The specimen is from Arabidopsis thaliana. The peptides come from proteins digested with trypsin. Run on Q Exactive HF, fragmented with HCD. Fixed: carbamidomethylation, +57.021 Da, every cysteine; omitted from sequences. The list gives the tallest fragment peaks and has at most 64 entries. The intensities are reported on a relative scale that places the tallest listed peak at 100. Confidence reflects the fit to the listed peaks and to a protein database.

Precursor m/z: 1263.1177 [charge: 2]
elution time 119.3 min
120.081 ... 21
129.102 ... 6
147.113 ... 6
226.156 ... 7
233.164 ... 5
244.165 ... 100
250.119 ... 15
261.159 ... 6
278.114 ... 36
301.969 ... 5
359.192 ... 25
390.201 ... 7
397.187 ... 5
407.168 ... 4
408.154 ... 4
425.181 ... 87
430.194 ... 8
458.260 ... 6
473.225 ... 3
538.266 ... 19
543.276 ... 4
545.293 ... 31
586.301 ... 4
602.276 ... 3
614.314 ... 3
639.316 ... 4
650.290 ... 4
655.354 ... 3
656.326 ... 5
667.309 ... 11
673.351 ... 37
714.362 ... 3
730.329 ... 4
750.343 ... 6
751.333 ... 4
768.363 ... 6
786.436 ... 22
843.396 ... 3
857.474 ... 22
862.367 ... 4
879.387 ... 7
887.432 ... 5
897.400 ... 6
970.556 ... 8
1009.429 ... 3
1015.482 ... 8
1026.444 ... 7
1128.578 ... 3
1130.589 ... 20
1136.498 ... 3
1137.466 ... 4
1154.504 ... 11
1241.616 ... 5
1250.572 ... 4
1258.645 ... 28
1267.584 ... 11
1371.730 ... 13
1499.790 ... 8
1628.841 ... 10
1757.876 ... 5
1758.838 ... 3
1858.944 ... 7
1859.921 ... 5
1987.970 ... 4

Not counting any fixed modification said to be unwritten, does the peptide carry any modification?
No modification to report.

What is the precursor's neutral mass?
Taking the proton mass 1.00728 off the m/z and then multiplying by 2 gives 2524.221 Da.

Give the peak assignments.
y1 147.113 | y2 244.165 | y3 359.192 | y4 458.260 | y5 545.293 | y6 673.351 | y7 786.436 | y8 857.474 | y9 970.556 | y10 1130.589 | y11 1258.645 | y12 1371.730 | y13 1499.790 | y14 1628.841 | y15 1757.876 | y17 1987.970 | b2 278.114 | b3 425.181 | b4 538.266 | b5 667.309 | b6 768.363 | b7 897.400 | b8 1026.444 | b9 1154.504 | b10 1267.584 | y1-H2O 129.102 | y2-H2O 226.156 | y6-NH3 656.326 | y11-NH3 1241.616 | b3-H2O 407.168 | b3-NH3 408.154 | b6-H2O 750.343 | b6-NH3 751.333 | b7-H2O 879.387 | b9-H2O 1136.498 | b9-NH3 1137.466 | a2 250.119 | a3 397.187 | a5 639.316 | int(FI-CO) 233.164 | int(FI) 261.159 | int(FIE) 390.201 | int(QSVD) 430.194 | int(IETE) 473.225 | F immonium 120.081

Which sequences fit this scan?
* NYFIETEEQIQCLAIQSVDPK	0.99

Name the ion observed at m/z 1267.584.
It is b10 at m/z 1267.584: the first 10 residues (NYFIETEEQI), charge 1+.

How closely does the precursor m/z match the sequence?
The calculated m/z equals 1263.1151; accordingly, the error equals +2.1 ppm.

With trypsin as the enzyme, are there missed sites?
No, none.